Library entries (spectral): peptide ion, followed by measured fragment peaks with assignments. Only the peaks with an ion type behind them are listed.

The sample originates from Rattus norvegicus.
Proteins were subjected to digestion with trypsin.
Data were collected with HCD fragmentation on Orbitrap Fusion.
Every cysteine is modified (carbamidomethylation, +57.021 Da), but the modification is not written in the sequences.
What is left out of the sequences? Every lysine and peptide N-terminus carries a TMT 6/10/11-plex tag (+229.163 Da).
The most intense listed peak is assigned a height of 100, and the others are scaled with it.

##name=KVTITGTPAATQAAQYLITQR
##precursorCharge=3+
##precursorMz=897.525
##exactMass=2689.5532
Ion m/z & RelativeIntensity & assignment \\
141.102 & 29.6 & int. PA-CO \\
169.097 & 28.9 & int. PA \\
175.119 & 31.8 & y1 \\
200.103 & 22.4 & int. QA \\
230.113 & 29.3 & int. TQ \\
230.170 & 77.3 & tag ion \\
240.134 & 30.8 & int. PAA \\
343.752 & 30.5 & b2++ \\
363.167 & 20.3 & int. AQY \\
387.200 & 21.1 & y3-NH3 \\
394.276 & 100.0 & b3++ \\
404.225 & 23.9 & y3 \\
450.819 & 34.9 & b4++ \\
501.343 & 56.5 & b5++ \\
529.853 & 81.6 & b6++ \\
571.372 & 60.4 & b7-H2O++ \\
580.377 & 91.9 & b7++ \\
587.429 & 57.2 & b1 \\
664.422 & 31.1 & b9++ \\
686.497 & 21.0 & b2 \\
787.545 & 34.6 & b3 \\
793.457 & 26.9 & y6 \\
900.630 & 21.4 & b4 \\
921.515 & 20.9 & y7 \\
992.552 & 48.9 & y8 \\
1058.698 & 27.2 & b6 \\
1063.589 & 31.9 & y9 \\
1131.751 & 26.3 & a7 \\
1159.746 & 24.3 & b7 \\
1292.695 & 25.3 & y11 \\
1531.824 & 21.7 & y14 \\
Conf.: confident, 99%